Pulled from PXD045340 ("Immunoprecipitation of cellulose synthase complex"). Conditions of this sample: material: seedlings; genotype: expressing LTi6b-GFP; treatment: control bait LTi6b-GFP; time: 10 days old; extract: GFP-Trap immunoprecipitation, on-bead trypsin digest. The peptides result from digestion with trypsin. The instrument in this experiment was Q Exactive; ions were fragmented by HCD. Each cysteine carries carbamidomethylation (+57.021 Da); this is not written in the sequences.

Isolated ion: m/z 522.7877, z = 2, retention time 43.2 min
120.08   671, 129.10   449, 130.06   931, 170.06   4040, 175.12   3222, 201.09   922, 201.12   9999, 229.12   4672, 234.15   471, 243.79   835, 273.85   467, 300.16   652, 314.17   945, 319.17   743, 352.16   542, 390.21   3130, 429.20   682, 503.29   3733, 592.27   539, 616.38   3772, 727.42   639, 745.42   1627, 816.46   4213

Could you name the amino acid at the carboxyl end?
R = arginine.

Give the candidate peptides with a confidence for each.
{"DIAELIASGR": "99%"}

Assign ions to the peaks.
175.12	y(1)+
201.09	internal AE
201.12	a(2)+
229.12	b(2)+
300.16	b(3)+
314.17	internal IAE
319.17	y(3)+
390.21	y(4)+
429.20	b(4)+
503.29	y(5)+
616.38	y(6)+
745.42	y(7)+
816.46	y(8)+

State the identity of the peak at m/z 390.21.
m/z 390.21, ion y(4)+, the last 4 residues (ASGR), charge 1+.

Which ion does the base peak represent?
m/z 201.12, ion a(2)+, the first 2 residues (DI), charge 1+, minus CO.

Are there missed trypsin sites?
Zero.

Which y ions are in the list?
y1, y3, y4, y5, y6, y7 and y8.